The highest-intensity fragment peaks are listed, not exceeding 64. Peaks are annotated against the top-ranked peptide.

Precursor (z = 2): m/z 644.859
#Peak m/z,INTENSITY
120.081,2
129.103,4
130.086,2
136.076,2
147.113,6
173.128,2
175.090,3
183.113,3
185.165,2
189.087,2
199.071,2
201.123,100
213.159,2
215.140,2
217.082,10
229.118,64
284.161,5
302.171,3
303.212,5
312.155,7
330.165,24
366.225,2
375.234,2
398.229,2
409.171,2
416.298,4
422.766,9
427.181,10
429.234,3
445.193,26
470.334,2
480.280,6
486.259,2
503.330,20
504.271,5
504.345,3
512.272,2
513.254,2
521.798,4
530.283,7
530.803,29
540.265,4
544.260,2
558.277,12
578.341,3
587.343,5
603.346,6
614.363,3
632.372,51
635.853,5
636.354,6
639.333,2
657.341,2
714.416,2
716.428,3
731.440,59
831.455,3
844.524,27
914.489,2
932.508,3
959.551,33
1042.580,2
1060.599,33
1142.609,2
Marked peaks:
147.11,y1 +K
303.21,y2 +R
416.30,y3 +L
503.33,y4 +S
632.37,y5 +E
731.44,y6 +V
366.23,y6^2
844.52,y7 +L
422.77,y7^2
959.55,y8 +D
480.28,y8^2
1060.60,y9 +T
530.80,y9^2
587.34,y10^2 +L
229.12,b2 +DL
330.17,b3 +T
445.19,b4 +D
558.28,b5 +L
657.34,b6 +V
1142.61,b10
129.10,y1-H2O
130.09,y1-NH3
614.36,y5-H2O
714.42,y6-NH3
1042.58,y9-H2O
521.80,y9-H2O^2
578.34,y10-H2O^2
312.16,b3-H2O
427.18,b4-H2O
540.27,b5-H2O
639.33,b6-H2O
201.12,a2
302.17,a3
530.28,a5
635.85,precursor-H2O^2
185.17,internal LV-CO
189.09,internal TD-CO
199.07,internal TD-H2O
213.16,internal LV
215.14,internal LT
217.08,internal TD
429.23,internal TDLV
636.35,precursor-H2O^2 M+1
Putative IDs:
1. DLTDLVESLRK - 0.99
Modified residues: none; Elemental formula: C55H97N15O20; Matched intensity: 91%; Residues whose order the peaks leave open: none

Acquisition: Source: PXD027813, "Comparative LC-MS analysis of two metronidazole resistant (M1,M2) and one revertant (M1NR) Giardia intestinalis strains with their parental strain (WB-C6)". Source species: Giardia lamblia ATCC 50803. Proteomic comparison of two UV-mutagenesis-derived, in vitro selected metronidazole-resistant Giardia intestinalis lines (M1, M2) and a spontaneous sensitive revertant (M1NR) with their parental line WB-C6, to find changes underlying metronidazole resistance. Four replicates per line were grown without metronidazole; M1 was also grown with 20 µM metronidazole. Sample details: material: trophozoite cells; medium: TYI-S-33; strain: WB-C6; genotype: parental, metronidazole sensitive. Proteins were subjected to digestion with trypsin. Fragmentation by HCD; spectra measured on Q Exactive Plus.